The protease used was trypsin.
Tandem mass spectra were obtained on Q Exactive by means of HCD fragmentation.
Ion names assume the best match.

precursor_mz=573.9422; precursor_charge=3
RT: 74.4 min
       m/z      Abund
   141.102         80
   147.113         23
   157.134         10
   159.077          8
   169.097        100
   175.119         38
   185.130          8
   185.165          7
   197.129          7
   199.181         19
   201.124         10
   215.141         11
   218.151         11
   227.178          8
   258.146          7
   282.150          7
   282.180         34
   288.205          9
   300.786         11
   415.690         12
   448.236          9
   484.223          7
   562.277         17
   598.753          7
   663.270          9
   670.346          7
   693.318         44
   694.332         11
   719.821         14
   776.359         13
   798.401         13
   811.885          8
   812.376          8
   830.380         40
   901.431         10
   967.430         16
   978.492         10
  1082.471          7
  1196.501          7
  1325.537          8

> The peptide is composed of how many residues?
The peptide is 14 residues long.

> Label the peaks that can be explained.
169.097: b2
141.102: a2
693.318: y5
830.380: y6
175.119: y1
282.180: b3
199.181: int LI-CO
562.277: y4
967.430: y7
719.821: y11(2+)
776.359: y12(2+)
415.690: y6(2+)
157.134: int AL-CO
448.236: y3
288.205: y2
663.270: y10(2+)
185.130: int AL
811.885: y13(2+)
1325.537: y10
227.178: int LI
484.223: y7(2+)
1196.501: y9
1082.471: y8
598.753: y9(2+)

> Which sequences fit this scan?
PALIENDHHMNC(cam)IR
Probability correct: 0.99

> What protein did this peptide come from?
Glycogen debranching enzyme (Agl, A6HVA9), residues 272 to 285.